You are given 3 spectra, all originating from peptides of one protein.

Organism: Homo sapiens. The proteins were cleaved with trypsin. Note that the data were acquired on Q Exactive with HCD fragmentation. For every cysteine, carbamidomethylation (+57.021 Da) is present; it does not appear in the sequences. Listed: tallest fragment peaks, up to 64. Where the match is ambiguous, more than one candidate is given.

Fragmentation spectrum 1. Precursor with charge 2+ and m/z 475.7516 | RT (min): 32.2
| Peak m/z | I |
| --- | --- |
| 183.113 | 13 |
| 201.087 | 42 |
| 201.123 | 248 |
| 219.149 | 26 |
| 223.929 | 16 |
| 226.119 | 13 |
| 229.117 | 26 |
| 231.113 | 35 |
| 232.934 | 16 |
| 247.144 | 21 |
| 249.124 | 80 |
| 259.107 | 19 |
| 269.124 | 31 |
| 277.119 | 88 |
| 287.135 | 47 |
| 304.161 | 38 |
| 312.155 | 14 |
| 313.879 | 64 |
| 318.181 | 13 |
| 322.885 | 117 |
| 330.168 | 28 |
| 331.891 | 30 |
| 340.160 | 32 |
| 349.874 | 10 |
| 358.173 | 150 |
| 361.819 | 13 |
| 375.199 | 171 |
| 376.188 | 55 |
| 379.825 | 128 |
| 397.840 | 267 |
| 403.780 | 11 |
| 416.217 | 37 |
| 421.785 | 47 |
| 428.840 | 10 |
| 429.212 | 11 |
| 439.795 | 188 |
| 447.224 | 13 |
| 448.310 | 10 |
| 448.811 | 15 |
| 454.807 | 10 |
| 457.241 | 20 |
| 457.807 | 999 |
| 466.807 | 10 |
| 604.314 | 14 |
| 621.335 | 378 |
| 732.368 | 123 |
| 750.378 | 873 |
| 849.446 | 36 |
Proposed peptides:
1) TVEFVAER: secure
Assignments: 183.113: b(2)-H2O; 201.087: internal-AE; 201.123: b(2); 219.149: internal-FV-CO; 229.117: internal-VE; 247.144: internal-FV; 249.124: internal-EF-CO; 259.107: internal-EF-H2O; 277.119: internal-EF; 287.135: y(2)-NH3; 304.161: y(2); 312.155: b(3)-H2O; 318.181: internal-FVA; 330.168: b(3); 358.173: y(3)-NH3; 375.199: y(3); 376.188: internal-VEF; 416.217: y(7)-H2O++; 447.224: internal-EFVA; 457.241: y(4)-NH3; 604.314: y(5)-NH3; 621.335: y(5); 732.368: y(6)-H2O; 750.378: y(6); 849.446: y(7)

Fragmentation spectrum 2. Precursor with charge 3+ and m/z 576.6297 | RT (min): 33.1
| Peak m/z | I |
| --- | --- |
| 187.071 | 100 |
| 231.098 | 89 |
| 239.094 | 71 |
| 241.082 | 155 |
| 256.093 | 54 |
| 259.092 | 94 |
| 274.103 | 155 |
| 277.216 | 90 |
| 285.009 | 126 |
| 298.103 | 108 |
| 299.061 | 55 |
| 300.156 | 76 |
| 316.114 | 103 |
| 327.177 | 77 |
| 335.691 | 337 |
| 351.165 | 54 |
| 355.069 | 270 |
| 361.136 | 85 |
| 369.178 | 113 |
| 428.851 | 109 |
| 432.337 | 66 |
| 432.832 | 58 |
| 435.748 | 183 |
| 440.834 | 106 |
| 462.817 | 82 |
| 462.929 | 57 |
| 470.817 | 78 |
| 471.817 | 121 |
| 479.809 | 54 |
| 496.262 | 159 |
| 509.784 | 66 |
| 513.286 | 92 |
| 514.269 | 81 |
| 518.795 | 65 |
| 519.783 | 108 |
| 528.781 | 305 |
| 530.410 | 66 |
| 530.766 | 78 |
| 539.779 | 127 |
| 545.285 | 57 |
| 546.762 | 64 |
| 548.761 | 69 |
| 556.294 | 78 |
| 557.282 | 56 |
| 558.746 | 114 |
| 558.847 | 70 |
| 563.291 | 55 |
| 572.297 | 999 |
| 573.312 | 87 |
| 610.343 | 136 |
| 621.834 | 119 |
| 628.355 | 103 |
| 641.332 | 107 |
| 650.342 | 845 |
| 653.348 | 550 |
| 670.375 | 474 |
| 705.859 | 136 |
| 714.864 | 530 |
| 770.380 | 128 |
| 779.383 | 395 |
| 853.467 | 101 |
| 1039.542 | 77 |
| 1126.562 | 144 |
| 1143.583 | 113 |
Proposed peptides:
1) GLEEGVSGESLPGAGGRR: secure
Assignments: 187.071: internal-EG; 231.098: internal-EE-CO; 241.082: internal-EE-H2O; 256.093: internal-SGE-H2O; 259.092: internal-EE; 274.103: internal-SGE; 298.103: internal-EEG-H2O; 300.156: b(3); 316.114: internal-EEG; 327.177: y(7)-NH3++; 335.691: y(7)++; 361.136: internal-SGES; 435.748: y(9)++; 496.262: internal-PGAGGR; 528.781: y(11)++; 556.294: y(6)-NH3; 563.291: y(12)-H2O++; 572.297: y(12)++; 621.834: y(13)++; 641.332: y(14)-H2O++; 650.342: y(14)++; 653.348: y(7)-NH3; 670.375: y(7); 705.859: y(15)-H2O++; 714.864: y(15)++; 770.380: y(16)-H2O++; 779.383: y(16)++; 853.467: y(9)-NH3; 1126.562: y(12)-NH3; 1143.583: y(12)

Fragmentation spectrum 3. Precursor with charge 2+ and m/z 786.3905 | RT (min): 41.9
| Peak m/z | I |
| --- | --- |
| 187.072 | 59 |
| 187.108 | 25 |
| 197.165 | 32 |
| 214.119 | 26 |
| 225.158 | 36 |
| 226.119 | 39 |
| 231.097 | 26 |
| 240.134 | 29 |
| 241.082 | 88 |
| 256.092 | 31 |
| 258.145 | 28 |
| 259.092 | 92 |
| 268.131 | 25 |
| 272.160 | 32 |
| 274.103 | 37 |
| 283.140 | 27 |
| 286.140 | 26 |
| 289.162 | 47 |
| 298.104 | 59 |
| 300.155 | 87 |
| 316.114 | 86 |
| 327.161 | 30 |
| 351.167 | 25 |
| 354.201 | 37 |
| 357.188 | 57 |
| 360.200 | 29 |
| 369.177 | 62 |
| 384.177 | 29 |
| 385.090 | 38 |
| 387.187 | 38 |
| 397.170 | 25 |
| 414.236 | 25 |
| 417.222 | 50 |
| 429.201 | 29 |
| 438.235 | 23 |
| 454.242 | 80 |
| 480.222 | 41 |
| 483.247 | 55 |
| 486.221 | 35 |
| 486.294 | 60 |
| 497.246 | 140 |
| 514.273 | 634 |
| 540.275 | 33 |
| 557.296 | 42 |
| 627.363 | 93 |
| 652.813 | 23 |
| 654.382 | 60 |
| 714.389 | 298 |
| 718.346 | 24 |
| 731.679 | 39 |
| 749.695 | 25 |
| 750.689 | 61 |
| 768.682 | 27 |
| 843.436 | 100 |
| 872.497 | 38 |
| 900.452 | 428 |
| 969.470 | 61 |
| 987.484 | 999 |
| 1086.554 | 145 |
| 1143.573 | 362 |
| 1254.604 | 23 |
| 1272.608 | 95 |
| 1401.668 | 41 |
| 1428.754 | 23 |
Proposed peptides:
1) GLEEGVSGESLPGAGGR: secure
Assignments: 187.072: internal-EG; 187.108: internal-VS; 226.119: internal-PGA; 231.097: internal-EE-CO; 241.082: internal-EE-H2O; 256.092: internal-SGE-H2O; 259.092: internal-EE; 268.131: internal-EGV-H2O; 272.160: a(3); 274.103: internal-SGE; 283.140: internal-PGAG; 286.140: internal-EGV; 289.162: y(3); 298.104: internal-EEG-H2O; 300.155: b(3); 316.114: internal-EEG; 360.200: y(4); 387.187: internal-GESL; 417.222: y(5); 429.201: b(4); 486.221: b(5); 497.246: y(6)-NH3; 514.273: y(6); 627.363: y(7); 714.389: y(8); 843.436: y(9); 900.452: y(10); 969.470: y(11)-H2O; 987.484: y(11); 1086.554: y(12); 1143.573: y(13); 1254.604: y(14)-H2O; 1272.608: y(14); 1401.668: y(15)

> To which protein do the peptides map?
Codanin-1 (CDAN1, Q8IWY9).

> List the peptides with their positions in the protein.
GLEEGVSGESLPGAGGR (135-151), GLEEGVSGESLPGAGGRR (135-152), TVEFVAER (865-872).

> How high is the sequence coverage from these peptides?
Of 1227 residues, they cover 26 (2%).